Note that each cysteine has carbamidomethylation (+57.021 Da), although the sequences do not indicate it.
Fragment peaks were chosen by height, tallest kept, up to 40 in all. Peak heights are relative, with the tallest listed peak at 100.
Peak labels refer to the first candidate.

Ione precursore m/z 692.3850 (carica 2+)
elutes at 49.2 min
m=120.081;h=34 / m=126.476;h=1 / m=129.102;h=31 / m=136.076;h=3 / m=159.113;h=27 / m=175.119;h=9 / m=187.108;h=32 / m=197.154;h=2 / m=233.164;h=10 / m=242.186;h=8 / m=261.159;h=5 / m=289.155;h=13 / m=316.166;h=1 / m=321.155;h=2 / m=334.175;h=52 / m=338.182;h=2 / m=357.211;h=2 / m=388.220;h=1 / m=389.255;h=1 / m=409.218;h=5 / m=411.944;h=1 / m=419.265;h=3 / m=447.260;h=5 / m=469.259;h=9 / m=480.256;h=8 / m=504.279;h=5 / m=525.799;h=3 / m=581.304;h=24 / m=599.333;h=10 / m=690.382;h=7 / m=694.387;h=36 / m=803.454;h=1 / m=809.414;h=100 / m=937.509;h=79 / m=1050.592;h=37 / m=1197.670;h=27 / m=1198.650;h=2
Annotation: 120.08 [F immonium], 136.08 [Y immonium], 159.11 [a2], 175.12 [y1], 187.11 [b2], 233.16 [internal-FL-CO], 242.19 [internal-LK], 261.16 [internal-FL], 316.17 [b3-H2O], 321.16 [y2-NH3], 334.18 [b3], 338.18 [y2], 357.21 [internal-LKD], 389.26 [internal-FLK], 409.22 [y3], 419.27 [a4], 447.26 [b4], 469.26 [y8²⁺], 480.26 [y4], 504.28 [internal-FLKD], 525.80 [y9²⁺], 581.30 [y5], 599.33 [y10²⁺], 690.38 [b6], 694.39 [y6], 809.41 [y7], 937.51 [y8], 1050.59 [y9], 1197.67 [y10]
Best hit: SVFLKDITAAYR (almost certain)
Molecular formula: C64H102N16O18
Precursor error: -0.3 ppm
Matched intensity: 91%
Cleavages seen: 10 of 11
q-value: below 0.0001
Protein: 6-phosphogluconate dehydrogenase, decarboxylating (SMACR_02832, A0A8S9A005)
Protein's organism: Sordaria macrospora
Stretches of unproven order: S1-V2

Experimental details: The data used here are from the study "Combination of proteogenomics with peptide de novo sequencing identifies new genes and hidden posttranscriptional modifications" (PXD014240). This sample is of Sordaria macrospora origin. Experimental condition: strain: R19027 (wild type); genotype: wild type; genome: PRJNA391581; material: mycelium; time: 7 days; medium: BMM liquid medium; method: trypsin digestion, pH 8. Proteolysis: trypsin.